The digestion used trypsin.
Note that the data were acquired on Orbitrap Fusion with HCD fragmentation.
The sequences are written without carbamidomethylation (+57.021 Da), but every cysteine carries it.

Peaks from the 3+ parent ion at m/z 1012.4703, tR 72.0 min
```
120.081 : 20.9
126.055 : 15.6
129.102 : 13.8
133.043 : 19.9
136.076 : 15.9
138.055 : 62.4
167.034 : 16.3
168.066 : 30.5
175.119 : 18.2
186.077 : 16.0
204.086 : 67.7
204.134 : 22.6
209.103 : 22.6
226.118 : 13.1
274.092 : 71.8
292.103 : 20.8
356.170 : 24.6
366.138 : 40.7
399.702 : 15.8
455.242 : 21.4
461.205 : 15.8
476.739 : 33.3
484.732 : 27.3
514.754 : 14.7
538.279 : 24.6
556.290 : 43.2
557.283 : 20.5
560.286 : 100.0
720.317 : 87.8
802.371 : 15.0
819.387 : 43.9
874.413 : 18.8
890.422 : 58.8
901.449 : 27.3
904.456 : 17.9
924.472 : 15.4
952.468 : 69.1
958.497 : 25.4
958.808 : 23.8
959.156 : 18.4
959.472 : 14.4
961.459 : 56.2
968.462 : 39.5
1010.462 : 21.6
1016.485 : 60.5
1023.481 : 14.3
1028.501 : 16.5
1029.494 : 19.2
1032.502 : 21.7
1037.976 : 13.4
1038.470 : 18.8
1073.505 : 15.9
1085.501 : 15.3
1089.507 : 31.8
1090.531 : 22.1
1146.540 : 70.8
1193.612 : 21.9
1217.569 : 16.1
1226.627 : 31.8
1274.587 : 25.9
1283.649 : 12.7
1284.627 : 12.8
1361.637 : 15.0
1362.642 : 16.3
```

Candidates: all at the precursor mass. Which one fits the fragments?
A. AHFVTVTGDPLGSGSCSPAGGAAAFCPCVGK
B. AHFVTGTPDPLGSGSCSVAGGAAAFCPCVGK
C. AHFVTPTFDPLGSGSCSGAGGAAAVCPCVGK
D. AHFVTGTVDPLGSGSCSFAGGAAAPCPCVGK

Option C.

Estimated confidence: strong
Peak labels:
204.134 y_2
560.286 y_5
720.317 y_6
819.387 y_7
890.422 y_8
961.459 y_9
1032.502 y_10
1089.507 y_11
1146.540 y_12
1217.569 y_13
1274.587 y_14
1361.637 y_15
1010.462 y_22++
209.103 b_2
356.170 b_3
455.242 b_4
556.290 b_5
901.449 b_8
1016.485 b_9
557.283 b_10++
1226.627 b_11
1283.649 b_12
1037.976 b_22++
1073.505 b_23++
129.102 y_1-H2O
802.371 y_7-NH3
538.279 b_5-H2O
461.205 int(PTFD)
120.081 imm. F
133.043 imm. C(cam)
1038.470 b_22++ iso1
1362.642 y_15 iso1